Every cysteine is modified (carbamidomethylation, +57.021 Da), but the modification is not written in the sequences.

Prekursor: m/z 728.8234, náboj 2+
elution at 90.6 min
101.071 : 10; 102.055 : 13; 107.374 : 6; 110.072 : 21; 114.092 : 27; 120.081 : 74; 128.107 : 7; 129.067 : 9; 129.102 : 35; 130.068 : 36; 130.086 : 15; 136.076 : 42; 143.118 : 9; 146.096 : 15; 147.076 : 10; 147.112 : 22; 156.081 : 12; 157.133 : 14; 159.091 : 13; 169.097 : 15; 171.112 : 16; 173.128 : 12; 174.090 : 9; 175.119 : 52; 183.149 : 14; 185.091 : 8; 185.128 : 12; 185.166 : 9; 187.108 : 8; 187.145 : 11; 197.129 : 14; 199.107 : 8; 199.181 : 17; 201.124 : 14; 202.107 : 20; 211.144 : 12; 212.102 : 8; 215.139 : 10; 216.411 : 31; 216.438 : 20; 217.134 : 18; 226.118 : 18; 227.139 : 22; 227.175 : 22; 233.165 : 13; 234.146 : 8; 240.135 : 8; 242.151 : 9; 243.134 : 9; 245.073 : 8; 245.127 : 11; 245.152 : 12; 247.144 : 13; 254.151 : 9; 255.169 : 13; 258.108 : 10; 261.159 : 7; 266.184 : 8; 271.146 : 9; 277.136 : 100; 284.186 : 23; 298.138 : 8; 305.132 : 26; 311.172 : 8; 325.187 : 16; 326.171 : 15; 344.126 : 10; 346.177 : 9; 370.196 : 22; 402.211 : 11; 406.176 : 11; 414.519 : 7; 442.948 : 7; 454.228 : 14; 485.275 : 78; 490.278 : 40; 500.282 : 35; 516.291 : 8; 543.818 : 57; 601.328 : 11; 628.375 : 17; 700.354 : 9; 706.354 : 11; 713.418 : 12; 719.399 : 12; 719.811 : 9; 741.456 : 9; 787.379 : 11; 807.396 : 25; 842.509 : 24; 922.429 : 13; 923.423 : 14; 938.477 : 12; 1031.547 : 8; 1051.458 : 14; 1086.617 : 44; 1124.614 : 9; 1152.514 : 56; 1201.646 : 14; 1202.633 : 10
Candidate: [+26.0157]-FMTEDTTDAPFR
Chance of being right: 85%
Backbone bonds with an ion: 8 of 11
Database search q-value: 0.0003
Source protein: Leukocyte elastase inhibitor A (Serpinb1a, Q9D154)
Residues: 175-186
Neutral mass: 1455.632 Da
Labelled peaks: imm. E at 102.06 | imm. F at 120.08 | a(1) at 146.10 | b(1) at 174.09 | y(1) at 175.12 | a(2) at 277.14 | b(2) at 305.13 | y(3)-NH3 at 402.21 | b(3) at 406.18 | y(4) at 490.28 | y(6) at 706.35 | precursor-H2O++ at 719.81 | y(7) at 807.40 | y(8) at 922.43 | y(9) at 1051.46 | y(10) at 1152.51

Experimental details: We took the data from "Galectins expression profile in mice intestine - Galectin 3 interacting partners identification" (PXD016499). The biological source of the sample is Mus musculus. The sample: strain: C57BL/6; material: jejunum enterocytes. Proteolysis: trypsin. Precursor fragmentation: HCD.